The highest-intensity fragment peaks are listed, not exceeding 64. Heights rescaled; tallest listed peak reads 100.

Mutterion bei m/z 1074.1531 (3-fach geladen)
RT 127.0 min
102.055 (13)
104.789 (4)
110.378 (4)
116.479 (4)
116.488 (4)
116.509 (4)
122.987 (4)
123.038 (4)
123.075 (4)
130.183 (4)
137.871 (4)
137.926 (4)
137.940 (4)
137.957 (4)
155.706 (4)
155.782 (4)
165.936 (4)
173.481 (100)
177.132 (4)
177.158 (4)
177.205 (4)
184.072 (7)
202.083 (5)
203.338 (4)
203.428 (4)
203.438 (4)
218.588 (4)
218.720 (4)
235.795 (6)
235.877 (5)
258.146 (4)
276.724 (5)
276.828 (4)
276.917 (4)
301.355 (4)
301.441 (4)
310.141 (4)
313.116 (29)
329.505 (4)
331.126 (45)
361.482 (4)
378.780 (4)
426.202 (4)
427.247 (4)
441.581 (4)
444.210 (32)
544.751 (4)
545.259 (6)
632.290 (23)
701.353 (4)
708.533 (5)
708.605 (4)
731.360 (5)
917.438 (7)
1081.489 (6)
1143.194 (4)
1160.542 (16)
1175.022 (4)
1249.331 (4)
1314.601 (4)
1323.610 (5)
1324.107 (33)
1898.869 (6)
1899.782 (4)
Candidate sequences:
#1 [Carbamidomethyl]-GSEIMPTEPYLLGSHSGC[Carbamidomethyl]C[Carbamidomethyl]GIWVSGPDEK | 40%
#2 another sequence or form | 60%
Observed mass: 3219.437 Da
Assigned peaks: 331.126 is b3; 444.210 is b4; 313.116 is b3-18; 632.290 is y6; 102.055 is imm(E); 917.438 is y8; 184.072 is b2-18; 545.259 is y5; 731.360 is y7; 1323.610 is y24(2+); 202.083 is b2; 426.202 is b4-18; 1314.601 is y24-18(2+); 701.353 is PTEPYL internal; 258.146 is y2-18

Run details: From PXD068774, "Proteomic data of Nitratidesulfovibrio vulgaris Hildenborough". Derived from Nitratidesulfovibrio vulgaris str. Hildenborough. The study examines how the sulfonamide antibiotic sulfamethoxazole (SMX) affects the physiology and proteome of the sulfate-reducing bacterium Nitratidesulfovibrio vulgaris Hildenborough, which transforms SMX anaerobically. Triplicate cultures grown on hydrogen plus acetate with sulfate, with or without 100 µM SMX, and SMX cultures grown with lactate and sulfate were harvested in stationary phase for label-free shotgun proteomics. Recorded for this sample: strain: Hildenborough DSM 644; material: whole cell pellet; treatment: no sulfamethoxazole; dose: 0 µM; medium: hydrogen, acetate, sulfate; time: day 31, late stationary phase; extract: tryptic digest of crude extract. The proteins underwent trypsin digestion. Spectra from Orbitrap Fusion, fragmentation method HCD.